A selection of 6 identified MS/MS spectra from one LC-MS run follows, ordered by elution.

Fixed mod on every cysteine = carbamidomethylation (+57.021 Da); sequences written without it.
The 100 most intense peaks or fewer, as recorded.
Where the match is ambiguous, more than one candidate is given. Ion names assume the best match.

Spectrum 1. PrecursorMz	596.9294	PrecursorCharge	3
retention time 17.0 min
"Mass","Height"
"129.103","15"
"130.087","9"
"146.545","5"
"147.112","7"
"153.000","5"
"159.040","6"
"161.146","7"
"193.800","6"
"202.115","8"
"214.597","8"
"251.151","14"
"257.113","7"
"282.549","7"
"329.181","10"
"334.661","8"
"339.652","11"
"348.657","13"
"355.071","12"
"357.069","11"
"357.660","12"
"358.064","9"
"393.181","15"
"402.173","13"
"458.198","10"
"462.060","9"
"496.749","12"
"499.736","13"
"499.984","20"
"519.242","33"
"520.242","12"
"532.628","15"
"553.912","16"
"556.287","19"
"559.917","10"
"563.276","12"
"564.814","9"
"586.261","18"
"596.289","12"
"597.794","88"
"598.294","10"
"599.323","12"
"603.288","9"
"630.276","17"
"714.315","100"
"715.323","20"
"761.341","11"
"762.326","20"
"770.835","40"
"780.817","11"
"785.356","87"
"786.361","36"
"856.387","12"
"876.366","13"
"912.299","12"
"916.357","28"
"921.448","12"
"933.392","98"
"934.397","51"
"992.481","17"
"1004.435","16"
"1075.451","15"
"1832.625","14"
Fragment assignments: [(714.315, "b6"), (933.392, "y9"), (785.356, "b7"), (934.397, "y9 isotope"), (786.361, "b7 isotope"), (519.242, "y5"), (916.357, "y9-NH3"), (715.323, "b6 isotope"), (586.261, "b5"), (630.276, "y6-NH3"), (1004.435, "y10"), (129.103, "y1-H2O"), (393.181, "b7++"), (1075.451, "y11"), (348.657, "b6-H2O++"), (402.173, "b3"), (876.366, "y8"), (520.242, "y5 isotope"), (856.387, "b8"), (357.660, "b6++"), (761.341, "y7"), (458.198, "y9-H2O++"), (329.181, "y3-H2O"), (130.087, "y1-NH3"), (147.112, "y1"), (159.040, "b1")]
Hits:
#1 (+43.01)-DSRPSQAAGDNQGDEAK (99%)
Modified residues: carbamylation on the N-terminus
Taxon: Homo sapiens
Precursor neutral mass: 1787.766 Da

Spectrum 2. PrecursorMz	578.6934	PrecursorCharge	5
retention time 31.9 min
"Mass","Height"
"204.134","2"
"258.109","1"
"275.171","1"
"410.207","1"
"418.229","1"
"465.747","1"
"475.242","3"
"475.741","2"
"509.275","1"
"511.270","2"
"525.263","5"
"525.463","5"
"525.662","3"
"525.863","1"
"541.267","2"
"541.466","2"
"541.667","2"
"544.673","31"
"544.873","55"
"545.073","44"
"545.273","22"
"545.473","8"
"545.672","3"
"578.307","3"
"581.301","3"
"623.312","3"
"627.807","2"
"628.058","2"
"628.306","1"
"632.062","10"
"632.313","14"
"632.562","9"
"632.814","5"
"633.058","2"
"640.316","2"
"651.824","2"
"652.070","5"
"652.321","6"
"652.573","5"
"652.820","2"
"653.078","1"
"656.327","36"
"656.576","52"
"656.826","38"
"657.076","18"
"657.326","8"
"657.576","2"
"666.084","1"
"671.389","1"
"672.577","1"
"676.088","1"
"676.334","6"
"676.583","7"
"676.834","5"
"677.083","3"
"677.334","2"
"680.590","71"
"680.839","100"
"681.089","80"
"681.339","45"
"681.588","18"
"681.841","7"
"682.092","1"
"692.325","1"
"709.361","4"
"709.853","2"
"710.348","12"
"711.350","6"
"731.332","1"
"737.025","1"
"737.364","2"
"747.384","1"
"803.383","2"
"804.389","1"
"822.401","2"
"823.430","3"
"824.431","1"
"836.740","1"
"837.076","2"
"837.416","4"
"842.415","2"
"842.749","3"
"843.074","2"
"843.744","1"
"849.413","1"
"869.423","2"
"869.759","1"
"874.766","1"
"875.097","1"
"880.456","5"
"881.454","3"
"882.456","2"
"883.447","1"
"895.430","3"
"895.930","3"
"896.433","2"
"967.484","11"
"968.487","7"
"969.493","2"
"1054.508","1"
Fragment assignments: [(544.873, "y23^5 isotope"), (545.073, "y23^5 2nd isotope"), (544.673, "y23^5"), (545.273, "y23^5 3rd isotope"), (632.313, "y10-NH3++"), (525.463, "y22^5 isotope"), (525.263, "y22^5"), (632.814, "y10-NH3++ isotope"), (709.361, "y11++"), (525.662, "y22^5 2nd isotope"), (895.430, "y14++"), (842.749, "y21+++ isotope"), (895.930, "y14++ isotope"), (511.270, "y4"), (842.415, "y21+++"), (640.316, "y5"), (896.433, "y14++ 2nd isotope"), (525.863, "y22^5 3rd isotope"), (875.097, "y22+++ isotope"), (874.766, "y22+++")]
Hits:
#1 GLPPPPRGGRDWGEHNQRLEEHQAR (90%)
Modified residues: none
Taxon: Homo sapiens
Precursor neutral mass: 2888.431 Da

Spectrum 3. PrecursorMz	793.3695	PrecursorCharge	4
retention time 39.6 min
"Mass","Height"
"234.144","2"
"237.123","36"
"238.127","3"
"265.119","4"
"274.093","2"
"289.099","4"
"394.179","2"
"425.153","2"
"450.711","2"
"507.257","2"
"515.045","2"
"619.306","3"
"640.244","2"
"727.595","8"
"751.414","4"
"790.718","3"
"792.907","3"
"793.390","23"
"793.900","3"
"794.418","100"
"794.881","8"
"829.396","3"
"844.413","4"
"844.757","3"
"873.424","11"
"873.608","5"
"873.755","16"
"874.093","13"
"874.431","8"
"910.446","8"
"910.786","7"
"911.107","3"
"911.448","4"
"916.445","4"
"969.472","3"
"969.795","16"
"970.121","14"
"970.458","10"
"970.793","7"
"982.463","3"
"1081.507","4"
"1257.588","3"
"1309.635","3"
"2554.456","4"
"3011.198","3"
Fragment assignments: [(237.123, "a2"), (873.755, "y22+++ isotope"), (874.093, "y22+++ 2nd isotope"), (873.424, "y22+++"), (874.431, "y22+++ 3rd isotope"), (844.413, "y21+++"), (289.099, "internal-CQ"), (265.119, "b2"), (969.472, "y24+++"), (1309.635, "y22++"), (1257.588, "y21-NH3++"), (238.127, "a2 isotope"), (425.153, "b3"), (640.244, "b5"), (234.144, "y2"), (507.257, "y4"), (394.179, "y3")]
Hits:
#1 TYCQSGSLLNHNTNKTDRHYCLLCSK (90%)
Modified residues: only the fixed ones
Taxon: Homo sapiens
Precursor neutral mass: 3169.449 Da

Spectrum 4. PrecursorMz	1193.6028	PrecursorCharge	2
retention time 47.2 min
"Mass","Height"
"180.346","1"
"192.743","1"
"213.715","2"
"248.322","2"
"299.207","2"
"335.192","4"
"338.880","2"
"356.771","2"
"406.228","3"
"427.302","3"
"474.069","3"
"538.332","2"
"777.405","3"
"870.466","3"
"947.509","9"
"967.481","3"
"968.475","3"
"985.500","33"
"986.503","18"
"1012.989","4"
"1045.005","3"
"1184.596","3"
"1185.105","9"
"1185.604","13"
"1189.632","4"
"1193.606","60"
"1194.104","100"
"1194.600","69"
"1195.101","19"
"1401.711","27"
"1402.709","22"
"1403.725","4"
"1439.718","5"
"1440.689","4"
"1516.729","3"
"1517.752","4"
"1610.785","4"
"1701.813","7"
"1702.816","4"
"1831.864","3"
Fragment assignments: [(1194.104, "precursor++ isotope"), (1194.600, "precursor++ 2nd isotope"), (1193.606, "precursor++"), (985.500, "b9"), (1401.711, "y13"), (1402.709, "y13 isotope"), (1195.101, "precursor++ 3rd isotope"), (986.503, "b9 isotope"), (1185.604, "precursor-NH3++ isotope"), (1185.105, "precursor-NH3++"), (947.509, "y9"), (1701.813, "y16"), (1439.718, "b13"), (1702.816, "y16 isotope"), (1403.725, "y13 2nd isotope"), (1189.632, "y11"), (335.192, "y3"), (406.228, "y4"), (1516.729, "y14"), (777.405, "y7"), (1184.596, "precursor-H2O++"), (870.466, "b8"), (968.475, "b9-NH3"), (967.481, "b9-H2O"), (427.302, "b4"), (538.332, "b5-H2O"), (299.207, "b3")]
Hits:
#1 KAVKEEGQDPDEIGIELEATSK (90%)
Modified residues: none
Taxon: Homo sapiens
Precursor neutral mass: 2385.191 Da

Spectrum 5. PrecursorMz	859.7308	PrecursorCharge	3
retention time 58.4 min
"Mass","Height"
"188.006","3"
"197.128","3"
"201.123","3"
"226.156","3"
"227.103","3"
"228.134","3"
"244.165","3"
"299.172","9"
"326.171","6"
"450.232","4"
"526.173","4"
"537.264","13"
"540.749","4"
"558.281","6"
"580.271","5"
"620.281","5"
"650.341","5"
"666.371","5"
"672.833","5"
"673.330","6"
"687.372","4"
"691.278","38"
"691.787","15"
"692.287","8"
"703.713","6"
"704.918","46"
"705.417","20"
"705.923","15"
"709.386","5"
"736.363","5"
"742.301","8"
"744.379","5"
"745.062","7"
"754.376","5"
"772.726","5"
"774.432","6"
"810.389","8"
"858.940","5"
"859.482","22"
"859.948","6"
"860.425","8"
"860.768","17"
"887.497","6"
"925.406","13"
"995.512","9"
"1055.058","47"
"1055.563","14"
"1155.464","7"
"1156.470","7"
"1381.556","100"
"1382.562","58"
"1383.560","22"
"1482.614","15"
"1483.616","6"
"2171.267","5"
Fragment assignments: [(1381.556, "y12"), (1382.562, "y12 isotope"), (691.278, "y12++"), (1383.560, "y12 2nd isotope"), (1482.614, "y13"), (925.406, "y8"), (537.264, "y5"), (299.172, "internal-GIQ"), (995.512, "b10"), (810.389, "y7"), (1156.470, "y10 isotope"), (1155.464, "y10"), (1483.616, "y13 isotope"), (326.171, "internal-PVE"), (580.271, "b6-H2O"), (754.376, "b8"), (650.341, "y6"), (736.363, "b8-H2O"), (450.232, "y4"), (227.103, "internal-PE"), (228.134, "internal-QV"), (197.128, "internal-PV"), (201.123, "internal-VT")]
Hits:
#1 ASNPVEVGIQVTPEDDDCLSTSSR selected as M+1 (90%)
Modified residues: only the fixed ones
Taxon: Homo sapiens
Precursor neutral mass: 2576.171 Da (M+1 peak)

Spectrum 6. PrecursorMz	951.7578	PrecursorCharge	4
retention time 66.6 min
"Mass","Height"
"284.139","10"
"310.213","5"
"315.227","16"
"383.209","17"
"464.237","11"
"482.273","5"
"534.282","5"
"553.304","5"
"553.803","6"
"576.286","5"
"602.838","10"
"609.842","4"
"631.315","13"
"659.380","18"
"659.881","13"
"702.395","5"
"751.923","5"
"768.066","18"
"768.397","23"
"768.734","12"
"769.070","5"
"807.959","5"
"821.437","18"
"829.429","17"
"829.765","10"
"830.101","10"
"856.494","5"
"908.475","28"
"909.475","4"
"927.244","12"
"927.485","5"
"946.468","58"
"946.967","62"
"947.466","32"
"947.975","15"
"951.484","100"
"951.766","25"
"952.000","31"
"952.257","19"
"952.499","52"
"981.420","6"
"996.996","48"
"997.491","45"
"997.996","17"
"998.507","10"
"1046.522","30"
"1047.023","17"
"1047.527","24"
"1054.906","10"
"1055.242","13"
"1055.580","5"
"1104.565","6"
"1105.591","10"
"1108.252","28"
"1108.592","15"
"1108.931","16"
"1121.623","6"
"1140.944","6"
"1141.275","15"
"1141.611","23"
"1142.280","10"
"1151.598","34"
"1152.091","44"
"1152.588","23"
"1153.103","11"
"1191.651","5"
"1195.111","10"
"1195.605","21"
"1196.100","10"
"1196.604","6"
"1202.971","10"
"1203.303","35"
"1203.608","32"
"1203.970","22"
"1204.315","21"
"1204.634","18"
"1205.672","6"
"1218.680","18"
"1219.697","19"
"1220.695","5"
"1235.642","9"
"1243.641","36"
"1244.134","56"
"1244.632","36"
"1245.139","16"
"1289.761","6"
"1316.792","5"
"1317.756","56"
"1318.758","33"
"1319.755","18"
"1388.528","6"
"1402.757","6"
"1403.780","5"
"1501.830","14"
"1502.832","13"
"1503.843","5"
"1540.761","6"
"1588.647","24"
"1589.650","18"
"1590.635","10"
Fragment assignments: [(946.967, "y16++ isotope"), (946.468, "y16++"), (1317.756, "b11"), (1244.134, "y22++ isotope"), (996.996, "y17++"), (997.491, "y17++ isotope"), (1152.091, "y20++ isotope"), (1243.641, "y22++"), (1244.632, "y22++ 2nd isotope"), (1203.303, "y31+++ isotope"), (1151.598, "y20++"), (1318.758, "b11 isotope"), (947.466, "y16++ 2nd isotope"), (1046.522, "y18++"), (1047.527, "y18++ 2nd isotope"), (1152.588, "y20++ 2nd isotope"), (768.397, "y20+++ isotope"), (1141.611, "y30+++ 2nd isotope"), (1195.605, "y21++ isotope"), (659.380, "b11++"), (768.066, "y20+++"), (1319.755, "b11 2nd isotope"), (1047.023, "y18++ isotope"), (829.429, "y22+++"), (997.996, "y17++ 2nd isotope"), (383.209, "b3"), (1245.139, "y22++ 3rd isotope"), (1141.275, "y30+++ isotope"), (947.975, "y16++ 3rd isotope"), (1501.830, "b13"), (659.881, "b11++ isotope"), (1502.832, "b13 isotope"), (631.315, "y16+++"), (768.734, "y20+++ 2nd isotope"), (1105.591, "b9"), (829.765, "y22+++ isotope"), (602.838, "b10++"), (284.139, "internal-PW"), (830.101, "y22+++ 2nd isotope"), (1195.111, "y21++"), (1196.100, "y21++ 2nd isotope"), (1202.971, "y31+++"), (1196.604, "y21++ 3rd isotope"), (1140.944, "y30+++"), (553.803, "b9++ isotope"), (1289.761, "a11"), (1503.843, "b13 2nd isotope"), (856.494, "b15++"), (482.273, "b4"), (310.213, "internal-PLV"), (769.070, "y20+++ 3rd isotope"), (553.304, "b9++")]
Hits:
#1 VPWVCPRPLVLPSPLVTPGSNSQERYIQAEREK selected as M+1 (90%)
Modified residues: only the fixed ones
Taxon: Homo sapiens
Precursor neutral mass: 3803.002 Da (M+1 peak)

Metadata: The sample originates from Homo sapiens. Experimental condition: strain: U2OS; treatment: untreated; time: 0 h; extract: His10-SUMO-2 conjugate purification (denaturing). Digestion of the proteins employed trypsin. Fragmentation used: HCD.